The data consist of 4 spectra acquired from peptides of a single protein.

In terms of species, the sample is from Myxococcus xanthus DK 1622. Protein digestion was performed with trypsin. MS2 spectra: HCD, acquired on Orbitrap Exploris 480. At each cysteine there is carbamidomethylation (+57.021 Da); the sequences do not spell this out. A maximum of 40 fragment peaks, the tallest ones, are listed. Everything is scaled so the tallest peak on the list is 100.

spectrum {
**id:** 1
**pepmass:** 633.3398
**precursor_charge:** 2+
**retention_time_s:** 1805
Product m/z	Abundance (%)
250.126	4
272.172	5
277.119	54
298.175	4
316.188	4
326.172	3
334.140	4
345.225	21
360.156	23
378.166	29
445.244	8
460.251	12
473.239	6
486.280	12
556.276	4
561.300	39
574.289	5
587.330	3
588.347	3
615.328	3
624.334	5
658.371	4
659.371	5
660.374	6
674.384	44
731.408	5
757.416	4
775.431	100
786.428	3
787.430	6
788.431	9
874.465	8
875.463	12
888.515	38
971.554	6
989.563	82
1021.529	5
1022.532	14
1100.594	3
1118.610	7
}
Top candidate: FETLTLTDLGR (0.99)
Assigned peaks:
y7+ 775.43
y9+ 989.56
b2+ 277.12
y6+ 674.38
y5+ 561.30
y8+ 888.52
b3+ 378.17
b3-H2O+ 360.16
y3+ 345.23
y9-H2O++ 486.28
y4+ 460.25
y10+ 1118.61
y9-H2O+ 971.55
b4-H2O+ 473.24
parent-H2O++ 624.33
b5-H2O+ 574.29
internal-TLT-H2O 298.18
internal-TLT 316.19
y7-H2O+ 757.42
y10-H2O+ 1100.59

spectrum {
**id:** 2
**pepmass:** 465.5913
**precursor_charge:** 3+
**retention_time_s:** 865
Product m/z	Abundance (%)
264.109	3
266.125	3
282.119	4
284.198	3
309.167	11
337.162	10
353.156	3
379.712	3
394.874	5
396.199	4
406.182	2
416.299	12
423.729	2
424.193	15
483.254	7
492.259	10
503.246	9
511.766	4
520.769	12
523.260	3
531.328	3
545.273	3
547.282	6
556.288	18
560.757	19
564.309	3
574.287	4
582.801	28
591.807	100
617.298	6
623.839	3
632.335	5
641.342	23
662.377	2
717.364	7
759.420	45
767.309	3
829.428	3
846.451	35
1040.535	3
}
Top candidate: LVAAGHSPMDLKR (0.99)
Assigned peaks:
y11++ 591.81
y6+ 759.42
y7+ 846.45
y11-H2O++ 582.80
y12++ 641.34
y10++ 556.29
y9++ 520.77
y3+ 416.30
internal-AAGH 337.16
y8++ 492.26
y8-H2O++ 483.25
y10-H2O++ 547.28
y11+++ 394.87
y12-H2O++ 632.34
internal-GHS 282.12
y9-H2O++ 511.77
internal-AGH 266.13
b3+ 284.20
internal-AGHS 353.16
y4+ 531.33
internal-GHS-H2O 264.11
y9+ 1040.54
y7-NH3+ 829.43
y7++ 423.73

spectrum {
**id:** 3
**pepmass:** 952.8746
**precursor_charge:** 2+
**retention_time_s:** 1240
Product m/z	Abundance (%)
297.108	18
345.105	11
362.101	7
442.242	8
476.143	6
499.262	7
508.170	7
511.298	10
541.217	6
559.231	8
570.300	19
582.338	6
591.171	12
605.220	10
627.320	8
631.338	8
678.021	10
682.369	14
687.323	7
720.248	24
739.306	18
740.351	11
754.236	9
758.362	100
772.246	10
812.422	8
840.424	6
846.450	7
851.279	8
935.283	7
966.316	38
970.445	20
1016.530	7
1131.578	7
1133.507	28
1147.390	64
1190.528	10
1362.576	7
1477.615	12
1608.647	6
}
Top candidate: AKGGGAGAGMPDYGGDDMDY (0.99)
Assigned peaks:
b10+ 758.36
y10+ 1147.39
b13+ 1133.51
b12+ 970.45
b8+ 570.30
b17++ 739.31
y2+ 297.11
b17+ 1477.62
b10-H2O+ 740.35
internal-GGDD 345.11
internal-PDYGGD 605.22
y7+ 772.25
b14+ 1190.53
y7-H2O+ 754.24
b9+ 627.32
b6+ 442.24
internal-DDM 362.10
b16+ 1362.58
b7+ 499.26
b18+ 1608.65

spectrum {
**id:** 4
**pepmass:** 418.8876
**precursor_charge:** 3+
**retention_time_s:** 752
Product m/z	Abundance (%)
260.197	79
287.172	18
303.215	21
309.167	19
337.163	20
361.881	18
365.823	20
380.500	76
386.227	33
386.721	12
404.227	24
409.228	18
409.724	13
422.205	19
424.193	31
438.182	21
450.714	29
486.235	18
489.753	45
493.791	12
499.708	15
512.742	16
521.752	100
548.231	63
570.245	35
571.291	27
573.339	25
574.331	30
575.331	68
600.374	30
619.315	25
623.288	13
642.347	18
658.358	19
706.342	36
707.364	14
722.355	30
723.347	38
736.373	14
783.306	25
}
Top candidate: LVAAGHSPM(+15.99)DLK (0.99)
Assigned peaks:
y10++ 521.75
y2+ 260.20
y10-CH4SO++ 489.75
y6+ 706.34
y8++ 450.71
y11++ 571.29
y5+ 619.32
internal-AAGH 337.16
y7++ 422.21
y9++ 486.24
y6-CH4SO+ 642.35
y10-H2O++ 512.74

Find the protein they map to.
Chaperonin GroEL 1 (groEL1, Q1D3Y5).

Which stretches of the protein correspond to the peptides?
LVAAGHSPMDLK (106-117), LVAAGHSPMDLKR (106-118), FETLTLTDLGR (309-319), AKGGGAGAGMPDYGGDDMDY (528-547).

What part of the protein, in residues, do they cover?
Covered: 44 of 547 residues = 8%.